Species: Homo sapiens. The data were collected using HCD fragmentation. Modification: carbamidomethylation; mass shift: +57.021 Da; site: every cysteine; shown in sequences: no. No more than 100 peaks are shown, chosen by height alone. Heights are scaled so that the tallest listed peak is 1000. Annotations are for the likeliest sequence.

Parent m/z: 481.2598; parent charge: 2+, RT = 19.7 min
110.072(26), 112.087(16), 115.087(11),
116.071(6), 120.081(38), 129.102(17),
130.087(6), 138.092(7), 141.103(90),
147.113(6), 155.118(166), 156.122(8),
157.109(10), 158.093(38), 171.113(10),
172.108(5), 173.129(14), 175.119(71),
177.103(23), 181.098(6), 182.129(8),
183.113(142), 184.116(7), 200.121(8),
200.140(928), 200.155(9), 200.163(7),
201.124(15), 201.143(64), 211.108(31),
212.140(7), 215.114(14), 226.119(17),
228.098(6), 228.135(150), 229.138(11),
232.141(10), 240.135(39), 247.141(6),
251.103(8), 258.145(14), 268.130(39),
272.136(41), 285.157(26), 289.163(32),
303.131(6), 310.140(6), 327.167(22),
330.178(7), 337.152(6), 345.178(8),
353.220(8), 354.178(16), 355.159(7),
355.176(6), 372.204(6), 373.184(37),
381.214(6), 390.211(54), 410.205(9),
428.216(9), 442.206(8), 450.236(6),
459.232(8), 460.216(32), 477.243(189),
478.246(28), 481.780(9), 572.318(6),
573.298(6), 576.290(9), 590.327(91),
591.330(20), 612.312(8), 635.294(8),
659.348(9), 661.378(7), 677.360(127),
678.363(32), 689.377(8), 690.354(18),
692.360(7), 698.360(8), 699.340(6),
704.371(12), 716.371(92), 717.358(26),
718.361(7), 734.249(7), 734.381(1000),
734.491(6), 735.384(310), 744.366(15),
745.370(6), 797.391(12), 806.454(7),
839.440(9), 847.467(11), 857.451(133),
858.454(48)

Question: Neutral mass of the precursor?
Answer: 960.505 Da, from (m/z − 1.00728) × 2.

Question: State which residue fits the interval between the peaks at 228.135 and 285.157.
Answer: The spacing of 57.022 matches glycine (G), whose residue mass is 57.021.

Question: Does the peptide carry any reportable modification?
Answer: No.

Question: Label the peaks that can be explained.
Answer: 175.12: y1+; 232.14: y2+; 289.16: y3+; 390.21: y4+; 477.24: y5+; 590.33: y6+; 677.36: y7+; 734.38: y8+; 847.47: y9+; 228.14: b2+; 285.16: b3+; 157.11: y1-H2O+; 158.09: y1-NH3+; 215.11: y2-NH3+; 272.14: y3-NH3+; 372.20: y4-H2O+; 373.18: y4-NH3+; 459.23: y5-H2O+; 460.22: y5-NH3+; 572.32: y6-H2O+; 573.30: y6-NH3+; 659.35: y7-H2O+; 330.18: y7-H2O++; 716.37: y8-H2O+; 717.36: y8-NH3+; 211.11: b2-NH3+; 268.13: b3-NH3+; 354.18: b4-H2O+; 355.16: b4-NH3+; 200.14: a2+; 171.11: IG internal; 173.13: SL-CO internal; 183.11: SL-H2O internal; 201.12: SL internal; 240.14: IGS-H2O internal; 258.15: IGS internal; 303.13: STGG internal; 345.18: GSLS internal; 112.09: immonium R-NH3; 184.12: SL-H2O internal isotope; 229.14: b2+ isotope; 478.25: y5+ isotope; 591.33: y6+ isotope; 678.36: y7+ isotope; 718.36: y8-NH3+ isotope; 735.38: y8+ isotope

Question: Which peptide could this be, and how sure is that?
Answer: NIGSLSTGGR 0.99

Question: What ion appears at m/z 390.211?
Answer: The peak at m/z 390.211 comes from y4+, that is, the last 4 residues (TGGR), charge 1+.